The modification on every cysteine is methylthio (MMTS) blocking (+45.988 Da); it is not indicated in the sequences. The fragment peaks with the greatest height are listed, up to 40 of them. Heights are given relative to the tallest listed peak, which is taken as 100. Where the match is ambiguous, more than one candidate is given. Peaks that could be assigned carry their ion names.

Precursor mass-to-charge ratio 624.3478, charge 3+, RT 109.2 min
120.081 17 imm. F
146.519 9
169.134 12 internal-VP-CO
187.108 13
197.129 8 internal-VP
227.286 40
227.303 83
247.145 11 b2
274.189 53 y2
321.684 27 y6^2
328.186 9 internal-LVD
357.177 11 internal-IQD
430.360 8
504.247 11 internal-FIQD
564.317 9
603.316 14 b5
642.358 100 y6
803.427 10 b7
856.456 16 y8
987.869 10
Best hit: VFIQDLSLVDVPVGDVR
Conf.: high, 90%
Mods: none
Chemical formula: C85H139N21O26
Explained intensity: 63%

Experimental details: The biological source of the sample is Arabidopsis thaliana. Sample conditions: strain: Col-0; material: seedlings, 7-day-old; extract: streptavidin pull-down of biotinylated proteins, on-bead trypsin digest. Digestion of the proteins employed trypsin. Fragmentation was carried out by HCD, with Orbitrap Exploris 480 as the instrument.